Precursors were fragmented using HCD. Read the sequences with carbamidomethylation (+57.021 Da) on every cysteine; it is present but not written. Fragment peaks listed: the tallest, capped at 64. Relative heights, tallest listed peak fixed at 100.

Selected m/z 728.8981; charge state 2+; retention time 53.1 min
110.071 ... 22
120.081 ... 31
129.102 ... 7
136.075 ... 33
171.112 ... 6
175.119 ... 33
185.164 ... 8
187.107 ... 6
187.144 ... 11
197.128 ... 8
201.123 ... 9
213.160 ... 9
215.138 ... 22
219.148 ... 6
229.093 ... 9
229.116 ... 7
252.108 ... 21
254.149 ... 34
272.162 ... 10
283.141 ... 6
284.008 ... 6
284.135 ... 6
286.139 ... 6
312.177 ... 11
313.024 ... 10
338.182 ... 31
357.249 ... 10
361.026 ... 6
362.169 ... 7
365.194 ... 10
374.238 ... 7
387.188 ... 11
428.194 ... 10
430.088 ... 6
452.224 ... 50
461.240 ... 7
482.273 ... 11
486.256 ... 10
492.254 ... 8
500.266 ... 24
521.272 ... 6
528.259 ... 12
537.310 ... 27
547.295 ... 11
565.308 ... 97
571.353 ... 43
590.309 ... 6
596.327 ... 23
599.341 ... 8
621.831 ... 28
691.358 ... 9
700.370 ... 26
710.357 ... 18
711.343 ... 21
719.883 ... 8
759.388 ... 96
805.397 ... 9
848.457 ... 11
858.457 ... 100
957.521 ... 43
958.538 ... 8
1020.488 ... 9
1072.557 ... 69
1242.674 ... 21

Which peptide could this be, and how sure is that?
LTGLDVVYNAVHR
Assignment confidence: almost certain

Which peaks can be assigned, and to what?
y1 (175.119), y2 (312.177), y5 (596.327), y6 (759.388), y7 (858.457), y8 (957.521), y9 (1072.557), y11 (1242.674), y11 2+ (621.831), b2 (215.138), b3 (272.162), b5 (500.266), b6 (599.341), y9-NH3 2+ (528.259), b2-H2O (197.128), b3-H2O (254.149), a2 (187.144), precursor-H2O 2+ (719.883), int. GL (171.112), int. LD-CO (201.123), int. LD (229.116), int. GLD (286.139), int. TGLD (387.188), imm H (110.071), imm Y (136.075)

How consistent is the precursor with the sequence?
Referenced to the computed m/z of 728.8990, the error is -1.2 ppm.

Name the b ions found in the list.
b2, b3, b5 and b6.

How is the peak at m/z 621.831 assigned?
The identity of the m/z 621.831 peak is y11 2+: the last 11 residues (GLDVVYNAVHR), charge 2+.

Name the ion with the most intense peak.
The peak at m/z 858.457 comes from y7, that is, the last 7 residues (VYNAVHR), charge 1+.